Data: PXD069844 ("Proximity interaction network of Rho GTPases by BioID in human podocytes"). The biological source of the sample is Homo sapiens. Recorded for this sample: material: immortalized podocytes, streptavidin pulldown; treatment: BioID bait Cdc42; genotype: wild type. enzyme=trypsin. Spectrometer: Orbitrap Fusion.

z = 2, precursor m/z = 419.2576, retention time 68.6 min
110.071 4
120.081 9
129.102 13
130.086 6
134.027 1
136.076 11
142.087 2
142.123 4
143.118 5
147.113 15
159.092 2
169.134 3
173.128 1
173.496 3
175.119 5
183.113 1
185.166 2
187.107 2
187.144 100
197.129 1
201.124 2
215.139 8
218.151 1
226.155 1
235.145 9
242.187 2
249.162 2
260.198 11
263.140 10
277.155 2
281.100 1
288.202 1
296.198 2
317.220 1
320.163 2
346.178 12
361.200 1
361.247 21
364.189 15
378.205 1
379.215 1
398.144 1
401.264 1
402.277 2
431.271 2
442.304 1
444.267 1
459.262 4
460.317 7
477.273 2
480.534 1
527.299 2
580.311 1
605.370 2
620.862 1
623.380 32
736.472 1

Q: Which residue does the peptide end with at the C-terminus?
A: K (lysine).

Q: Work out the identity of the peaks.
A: 129.102: y1-H2O | 130.086: y1-NH3 | 136.076: imm. Y | 147.113: y1 | 173.128: internal VT-CO | 183.113: internal VT-H2O | 187.144: a2 | 197.129: b2-H2O | 201.124: internal VT | 215.139: b2 | 235.145: internal YV-CO | 242.187: y2-H2O | 249.162: internal IY-CO | 260.198: y2 | 263.140: internal YV | 277.155: internal IY | 346.178: internal YVT-H2O | 361.247: y3 | 364.189: internal YVT | 378.205: b3 | 442.304: y4-H2O | 459.262: b4-H2O | 460.317: y4 | 477.273: b4 | 605.370: y5-H2O | 623.380: y5 | 736.472: y6

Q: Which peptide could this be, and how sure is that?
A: TIYVTLK, probability 0.99

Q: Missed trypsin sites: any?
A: No missed sites.

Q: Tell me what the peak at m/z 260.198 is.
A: Peak at m/z 260.198, assigned y2: the last 2 residues (LK), charge 1+.